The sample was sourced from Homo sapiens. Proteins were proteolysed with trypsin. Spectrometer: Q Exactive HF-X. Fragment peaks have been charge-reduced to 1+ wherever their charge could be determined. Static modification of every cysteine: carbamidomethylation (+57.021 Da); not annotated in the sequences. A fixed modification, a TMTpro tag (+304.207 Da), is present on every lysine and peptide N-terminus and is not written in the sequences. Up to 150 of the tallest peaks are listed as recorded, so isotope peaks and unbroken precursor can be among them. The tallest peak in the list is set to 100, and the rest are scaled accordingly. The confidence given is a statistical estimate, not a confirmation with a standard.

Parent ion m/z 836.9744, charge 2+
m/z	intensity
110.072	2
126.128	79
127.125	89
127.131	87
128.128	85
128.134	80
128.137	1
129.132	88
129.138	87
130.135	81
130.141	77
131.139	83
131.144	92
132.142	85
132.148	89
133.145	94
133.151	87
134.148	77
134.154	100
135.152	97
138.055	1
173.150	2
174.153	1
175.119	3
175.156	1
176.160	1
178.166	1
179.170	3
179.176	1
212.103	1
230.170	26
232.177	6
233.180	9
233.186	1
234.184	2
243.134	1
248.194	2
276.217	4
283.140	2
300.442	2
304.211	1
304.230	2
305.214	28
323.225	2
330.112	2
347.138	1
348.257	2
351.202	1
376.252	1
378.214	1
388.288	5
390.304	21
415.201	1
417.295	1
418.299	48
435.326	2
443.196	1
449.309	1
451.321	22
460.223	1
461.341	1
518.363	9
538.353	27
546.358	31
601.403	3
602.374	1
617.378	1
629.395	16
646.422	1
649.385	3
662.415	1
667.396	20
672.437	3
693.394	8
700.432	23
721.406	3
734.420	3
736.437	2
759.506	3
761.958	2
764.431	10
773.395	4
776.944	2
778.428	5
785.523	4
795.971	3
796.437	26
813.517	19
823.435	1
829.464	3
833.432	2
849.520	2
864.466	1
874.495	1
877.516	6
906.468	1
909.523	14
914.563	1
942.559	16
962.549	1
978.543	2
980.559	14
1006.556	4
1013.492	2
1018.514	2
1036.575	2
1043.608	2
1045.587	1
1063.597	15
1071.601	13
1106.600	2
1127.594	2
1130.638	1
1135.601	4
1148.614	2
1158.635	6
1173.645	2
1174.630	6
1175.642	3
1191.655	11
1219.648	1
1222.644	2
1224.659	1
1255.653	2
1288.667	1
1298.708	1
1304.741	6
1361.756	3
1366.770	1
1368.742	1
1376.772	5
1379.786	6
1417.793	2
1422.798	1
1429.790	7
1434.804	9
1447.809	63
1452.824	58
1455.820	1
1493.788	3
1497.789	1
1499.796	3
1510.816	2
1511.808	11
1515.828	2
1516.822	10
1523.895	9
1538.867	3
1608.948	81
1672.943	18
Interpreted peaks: 126.128 = reporter ion, 127.125 = reporter ion, 127.131 = reporter ion, 128.128 = reporter ion, 128.134 = reporter ion, 128.137 = reporter ion, 129.132 = reporter ion, 129.138 = reporter ion, 130.135 = reporter ion, 130.141 = reporter ion, 131.139 = reporter ion, 131.144 = reporter ion, 132.142 = reporter ion, 132.148 = reporter ion, 133.145 = reporter ion, 133.151 = reporter ion, 134.148 = reporter ion, 134.154 = reporter ion, 135.152 = reporter ion, 305.214 = intact tag, 347.138 = int(QM[+15.9949]A), 390.304 = a1+, 418.299 = b1+, 451.321 = y1+, 460.223 = int(QM[+15.9949]AI), 518.363 = a2+, 538.353 = y2+, 546.358 = b2+, 629.395 = b3-CH4SO+, 649.385 = y3-H2O+, 667.396 = y3+, 693.394 = b3+, 700.432 = b4-CH4SO+, 736.437 = a4+, 764.431 = b4+, 778.428 = y4-H2O+, 796.437 = y4+, 813.517 = b5-CH4SO+, 849.520 = a5+, 877.516 = b5+, 909.523 = y5+, 942.559 = b6-CH4SO+, 962.549 = y6-H2O+, 980.559 = y6+, 1006.556 = b6+, 1063.597 = y7-CH4SO+, 1071.601 = b7-CH4SO+, 1127.594 = y7+, 1135.601 = b7+, 1158.635 = b8-CH4SO+, 1191.655 = y8-CH4SO+, 1222.644 = b8+, 1255.653 = y8+, 1672.943 = prec+
Proposed peptides:
1. LQM[+15.9949]AIEESK (confident, 99%)
Modified residues: oxidation on M3; Calculated monoisotopic mass: 1671.9363 Da; Error: -1.2 ppm; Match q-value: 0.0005; Taxon: Homo sapiens